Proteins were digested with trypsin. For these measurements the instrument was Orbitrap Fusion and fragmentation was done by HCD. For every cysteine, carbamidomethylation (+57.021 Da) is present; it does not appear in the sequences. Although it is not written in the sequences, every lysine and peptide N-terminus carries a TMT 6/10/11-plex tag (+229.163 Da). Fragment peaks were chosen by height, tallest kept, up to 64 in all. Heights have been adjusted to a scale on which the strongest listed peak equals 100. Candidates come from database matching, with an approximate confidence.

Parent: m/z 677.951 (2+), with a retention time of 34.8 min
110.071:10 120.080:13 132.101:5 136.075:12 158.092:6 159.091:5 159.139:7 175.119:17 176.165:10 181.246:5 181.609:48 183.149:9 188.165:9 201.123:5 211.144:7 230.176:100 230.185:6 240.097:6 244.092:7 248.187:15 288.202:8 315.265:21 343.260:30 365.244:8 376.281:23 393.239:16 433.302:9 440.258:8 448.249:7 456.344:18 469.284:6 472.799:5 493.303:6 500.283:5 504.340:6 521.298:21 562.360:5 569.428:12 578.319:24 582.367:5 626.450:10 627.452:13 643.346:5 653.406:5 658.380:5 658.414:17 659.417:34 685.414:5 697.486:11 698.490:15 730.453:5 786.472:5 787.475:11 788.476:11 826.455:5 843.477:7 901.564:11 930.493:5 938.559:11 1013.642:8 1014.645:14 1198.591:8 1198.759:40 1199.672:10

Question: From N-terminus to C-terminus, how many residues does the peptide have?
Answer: Peptide length = 10 residues.

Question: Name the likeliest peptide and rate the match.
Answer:
* ILLGAPGAGK (high, 99%)

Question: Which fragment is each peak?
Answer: 315.265: a1+, 343.260: b1+, 376.281: y1+, 433.302: y2+, 456.344: b2+, 504.340: y3+, 569.428: b3+, 626.450: b4+, 658.414: y5+, 697.486: b5+, 786.472: y7+

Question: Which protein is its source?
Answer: Adenylate kinase (adk, P69442), residues 4 to 13.